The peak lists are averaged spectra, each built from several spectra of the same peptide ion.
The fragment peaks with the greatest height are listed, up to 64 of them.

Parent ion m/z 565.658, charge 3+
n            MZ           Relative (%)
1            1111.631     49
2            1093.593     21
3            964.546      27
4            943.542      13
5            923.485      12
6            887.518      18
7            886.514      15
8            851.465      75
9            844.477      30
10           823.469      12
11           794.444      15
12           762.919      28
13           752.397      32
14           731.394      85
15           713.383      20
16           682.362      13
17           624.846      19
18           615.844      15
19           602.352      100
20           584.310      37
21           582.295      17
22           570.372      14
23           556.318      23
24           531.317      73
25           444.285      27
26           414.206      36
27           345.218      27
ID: AVYLHPAVLEASVVAR (0.99)
Modifications: none
Theoretical neutral mass: 1693.9515 Da
Bonds covered: 10 of 15
Order not fixed by the main ion series: A1-V2, Y3-L4, P6-A7, V14-R16
Fragment matches: 345.218 = y3, 414.206 = internal YLH, 444.285 = y4, 531.317 = y5, 556.318 = y11²⁺, 584.310 = b5, 602.352 = y6, 615.844 = y12-H2O²⁺, 624.846 = y12²⁺, 713.383 = y7-H2O, 731.394 = y7, 752.397 = b7, 762.919 = y14²⁺, 823.469 = a8, 844.477 = y8, 851.465 = b8, 943.542 = y9, 964.546 = b9, 1093.593 = b10, 1111.631 = y11

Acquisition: Sample: Zea mays. Peptide fragmentation: CID.